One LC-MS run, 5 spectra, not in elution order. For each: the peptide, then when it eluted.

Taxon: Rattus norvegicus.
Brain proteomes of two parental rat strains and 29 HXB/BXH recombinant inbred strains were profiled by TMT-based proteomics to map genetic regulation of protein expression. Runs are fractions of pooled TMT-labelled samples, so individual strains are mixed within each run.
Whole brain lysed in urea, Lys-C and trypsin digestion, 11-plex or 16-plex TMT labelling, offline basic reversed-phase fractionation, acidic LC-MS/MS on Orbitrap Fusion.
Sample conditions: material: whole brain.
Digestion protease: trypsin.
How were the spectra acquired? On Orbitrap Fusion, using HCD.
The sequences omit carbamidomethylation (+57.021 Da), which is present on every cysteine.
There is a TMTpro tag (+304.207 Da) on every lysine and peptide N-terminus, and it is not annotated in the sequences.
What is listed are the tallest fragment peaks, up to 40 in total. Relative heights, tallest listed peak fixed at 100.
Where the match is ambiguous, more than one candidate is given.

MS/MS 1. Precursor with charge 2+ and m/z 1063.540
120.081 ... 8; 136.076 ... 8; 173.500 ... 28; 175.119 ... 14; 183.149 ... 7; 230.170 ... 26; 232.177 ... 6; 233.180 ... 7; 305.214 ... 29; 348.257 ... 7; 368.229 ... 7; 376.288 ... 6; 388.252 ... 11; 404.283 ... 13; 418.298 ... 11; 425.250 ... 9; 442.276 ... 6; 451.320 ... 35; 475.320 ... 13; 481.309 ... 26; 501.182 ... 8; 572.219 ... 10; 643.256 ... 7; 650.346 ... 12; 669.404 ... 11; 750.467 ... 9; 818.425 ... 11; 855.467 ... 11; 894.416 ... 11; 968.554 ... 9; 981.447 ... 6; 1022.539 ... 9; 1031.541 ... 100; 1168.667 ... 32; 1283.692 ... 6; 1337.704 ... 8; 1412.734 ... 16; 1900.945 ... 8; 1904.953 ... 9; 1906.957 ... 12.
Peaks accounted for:
ion	m/z
y1 +R	175.119
y4 +GPL	442.276
y6 +LN	669.404
y8 +GE	855.467
y9 +L	968.554
y11 +SI	1168.667
y12 +D	1283.692
y13 +E	1412.734
y3-NH3	368.229
y4-NH3	425.250
b3-CH4SO	650.346
b5-CH4SO	894.416
b6-CH4SO	981.447
precursor-CH4SO 2+	1031.541
Imm-F	120.081
intact tag	305.214
Peptide call: M(+15.99)FDEDSILGELNGPLR
Confidence: 99%
Other candidates: none
Retention time: 92.8 min

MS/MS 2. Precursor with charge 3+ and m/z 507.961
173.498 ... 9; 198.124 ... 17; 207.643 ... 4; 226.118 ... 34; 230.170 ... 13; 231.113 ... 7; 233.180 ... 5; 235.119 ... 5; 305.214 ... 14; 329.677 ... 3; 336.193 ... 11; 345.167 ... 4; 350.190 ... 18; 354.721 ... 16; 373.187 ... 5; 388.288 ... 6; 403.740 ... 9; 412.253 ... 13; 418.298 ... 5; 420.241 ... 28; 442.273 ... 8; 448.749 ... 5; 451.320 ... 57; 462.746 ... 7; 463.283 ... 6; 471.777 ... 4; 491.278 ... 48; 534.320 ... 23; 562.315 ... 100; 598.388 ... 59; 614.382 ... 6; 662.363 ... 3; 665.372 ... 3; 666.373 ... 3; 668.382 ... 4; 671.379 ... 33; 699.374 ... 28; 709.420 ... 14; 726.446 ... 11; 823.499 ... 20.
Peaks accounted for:
ion	m/z
y1 +K	451.320
y2 +F	598.388
y3 +Q	726.446
y4 +P	823.499
y4 2+	412.253
b1 +D	420.241
b2 +A	491.278
b3 +A	562.315
b4 +H	699.374
b4 2+	350.190
b6 2+ +PQ	462.746
y3-NH3	709.420
y4-NH3 2+	403.740
a2	463.283
a3	534.320
a4	671.379
int(PQ-CO)	198.124
int(PQ)	226.118
int(HP)	235.119
int(PQF)	373.187
intact tag	305.214
Peptide call: DAAHPQFK
Confidence: 99%
Other candidates: none
Retention time: 25.7 min

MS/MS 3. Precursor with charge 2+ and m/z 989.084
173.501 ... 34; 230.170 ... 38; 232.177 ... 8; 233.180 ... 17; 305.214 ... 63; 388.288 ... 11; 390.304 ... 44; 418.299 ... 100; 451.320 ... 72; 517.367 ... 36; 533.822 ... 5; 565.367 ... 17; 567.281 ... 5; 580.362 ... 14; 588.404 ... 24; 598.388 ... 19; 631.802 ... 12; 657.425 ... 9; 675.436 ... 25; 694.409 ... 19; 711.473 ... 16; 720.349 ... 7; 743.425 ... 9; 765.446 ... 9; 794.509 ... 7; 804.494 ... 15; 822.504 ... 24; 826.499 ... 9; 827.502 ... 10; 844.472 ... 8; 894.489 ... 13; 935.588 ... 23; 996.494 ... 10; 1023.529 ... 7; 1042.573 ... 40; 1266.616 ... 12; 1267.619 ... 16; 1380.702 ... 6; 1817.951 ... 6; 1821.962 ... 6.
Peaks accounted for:
ion	m/z
y1 +K	451.320
y2 +E	580.362
y3 +Y	743.425
y4 +T	844.472
y6 +PT	1042.573
b1 +L	418.299
b2 +V	517.367
b3 +A	588.404
b4 +S	675.436
b5 +F	822.504
b6 +I	935.588
b4-H2O	657.425
b5-H2O	804.494
a1	390.304
a5	794.509
intact tag	305.214
Peptide call: LVASFIPTTYEK
Confidence: 99%
Other candidates: none
Probably mixed in: LFEAEEQDLFK (2+), giving b2 565.367, y2 598.388, b3 694.409, y3 711.473, b4 765.446, y4 826.499, b5 894.489, b6 1023.529, b8 1266.616
Retention time: 92.1 min

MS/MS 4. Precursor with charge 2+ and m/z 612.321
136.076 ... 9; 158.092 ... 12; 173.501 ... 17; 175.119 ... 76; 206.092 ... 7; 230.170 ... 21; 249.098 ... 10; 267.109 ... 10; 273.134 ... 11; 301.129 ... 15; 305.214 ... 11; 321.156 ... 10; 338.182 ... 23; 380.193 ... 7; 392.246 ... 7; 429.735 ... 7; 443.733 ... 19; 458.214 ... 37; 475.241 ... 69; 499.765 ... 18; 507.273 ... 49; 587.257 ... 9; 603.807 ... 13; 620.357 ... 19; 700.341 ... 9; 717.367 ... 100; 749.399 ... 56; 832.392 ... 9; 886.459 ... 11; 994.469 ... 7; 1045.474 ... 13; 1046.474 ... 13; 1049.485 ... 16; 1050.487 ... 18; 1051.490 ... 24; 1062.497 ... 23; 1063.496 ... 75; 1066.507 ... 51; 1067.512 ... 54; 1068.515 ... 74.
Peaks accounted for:
ion	m/z
y1 +R	175.119
y2 +Y	338.182
y3 +H	475.241
y5 +IE	717.367
y6 +D	832.392
b1 +S	392.246
b2 +D	507.273
b3 +I	620.357
b4 +E	749.399
b5 +H	886.459
b5 2+	443.733
y1-NH3	158.092
y2-NH3	321.156
y3-NH3	458.214
y4-NH3	587.257
y5-NH3	700.341
precursor-NH3 2+	603.807
int(EH-H2O)	249.098
int(EH)	267.109
int(HY-CO)	273.134
int(HY)	301.129
int(IEH)	380.193
Imm-Y	136.076
intact tag	305.214
Peptide call: SDIEHYR
Confidence: 99%
Other candidates: none
Retention time: 17.9 min

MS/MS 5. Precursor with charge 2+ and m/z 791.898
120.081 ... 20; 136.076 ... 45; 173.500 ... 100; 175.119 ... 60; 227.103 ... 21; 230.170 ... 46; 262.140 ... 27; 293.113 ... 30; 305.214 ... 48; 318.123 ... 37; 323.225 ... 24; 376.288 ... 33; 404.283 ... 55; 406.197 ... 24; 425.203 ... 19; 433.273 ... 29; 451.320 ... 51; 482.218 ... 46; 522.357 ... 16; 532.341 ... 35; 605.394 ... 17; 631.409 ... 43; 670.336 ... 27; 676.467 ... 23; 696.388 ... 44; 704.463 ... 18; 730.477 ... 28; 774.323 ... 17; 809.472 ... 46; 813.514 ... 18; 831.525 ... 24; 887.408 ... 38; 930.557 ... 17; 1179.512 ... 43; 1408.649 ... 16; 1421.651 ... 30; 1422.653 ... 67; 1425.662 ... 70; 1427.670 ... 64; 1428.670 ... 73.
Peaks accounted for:
ion	m/z
y1 +R	175.119
y3 +FC	482.218
y5 +YE	774.323
y6 +I	887.408
y8 +YE	1179.512
b1 +V	404.283
b3 +YE	696.388
b4 +I	809.472
y2-NH3	318.123
a1	376.288
int(YEI)	406.197
Imm-F	120.081
Imm-Y	136.076
intact tag	305.214
Peptide call: VYEIYEFCR
Confidence: 99%
Other candidates: none
Retention time: 76.0 min